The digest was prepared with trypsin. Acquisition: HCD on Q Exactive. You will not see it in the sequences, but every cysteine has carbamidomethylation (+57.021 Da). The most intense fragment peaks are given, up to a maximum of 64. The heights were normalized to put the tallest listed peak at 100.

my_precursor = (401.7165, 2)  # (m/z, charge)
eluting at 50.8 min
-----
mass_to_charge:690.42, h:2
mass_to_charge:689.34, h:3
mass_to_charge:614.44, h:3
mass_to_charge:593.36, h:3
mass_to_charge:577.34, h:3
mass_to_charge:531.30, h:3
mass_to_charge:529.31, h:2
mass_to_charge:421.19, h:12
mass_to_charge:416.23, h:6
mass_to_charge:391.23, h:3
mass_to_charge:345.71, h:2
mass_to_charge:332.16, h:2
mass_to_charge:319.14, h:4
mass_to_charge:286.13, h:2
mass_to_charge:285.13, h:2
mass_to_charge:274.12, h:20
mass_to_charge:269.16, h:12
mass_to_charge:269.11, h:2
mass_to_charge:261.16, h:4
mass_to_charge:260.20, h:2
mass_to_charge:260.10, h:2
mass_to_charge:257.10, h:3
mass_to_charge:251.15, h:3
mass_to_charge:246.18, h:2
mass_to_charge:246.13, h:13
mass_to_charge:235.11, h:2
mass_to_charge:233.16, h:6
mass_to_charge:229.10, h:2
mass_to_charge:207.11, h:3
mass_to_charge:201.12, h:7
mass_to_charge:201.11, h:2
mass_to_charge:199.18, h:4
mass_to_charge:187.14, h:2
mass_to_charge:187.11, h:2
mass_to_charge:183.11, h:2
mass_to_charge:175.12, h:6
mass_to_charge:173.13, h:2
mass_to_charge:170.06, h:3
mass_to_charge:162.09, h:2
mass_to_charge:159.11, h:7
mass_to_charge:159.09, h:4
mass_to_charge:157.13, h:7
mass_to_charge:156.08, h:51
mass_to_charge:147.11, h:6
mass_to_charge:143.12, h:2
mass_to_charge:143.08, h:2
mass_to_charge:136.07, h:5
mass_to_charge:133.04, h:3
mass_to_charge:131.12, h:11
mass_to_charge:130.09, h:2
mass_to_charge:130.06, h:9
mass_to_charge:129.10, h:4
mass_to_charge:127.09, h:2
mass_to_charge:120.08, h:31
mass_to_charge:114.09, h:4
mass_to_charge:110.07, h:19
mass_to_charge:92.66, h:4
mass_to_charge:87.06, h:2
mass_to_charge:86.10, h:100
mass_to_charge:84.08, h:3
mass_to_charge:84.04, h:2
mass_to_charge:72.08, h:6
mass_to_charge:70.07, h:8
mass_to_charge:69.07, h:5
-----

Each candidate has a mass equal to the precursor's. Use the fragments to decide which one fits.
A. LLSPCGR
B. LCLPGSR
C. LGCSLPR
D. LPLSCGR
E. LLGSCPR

Choice B, LCLPGSR. b and y ions with a match: 2 for A, 5 for B, 2 for C, 2 for D and 2 for E.

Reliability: 0.95
Matched peaks:
| m/z | ion |
|---|---|
| 70.07 | imm(P) |
| 86.10 | imm(L/I) |
| 133.04 | imm(C(cam)) |
| 175.12 | y_1 |
| 246.13 | a_2 |
| 274.12 | b_2 |
| 416.23 | y_4 |
| 529.31 | y_5 |
| 689.34 | y_6 |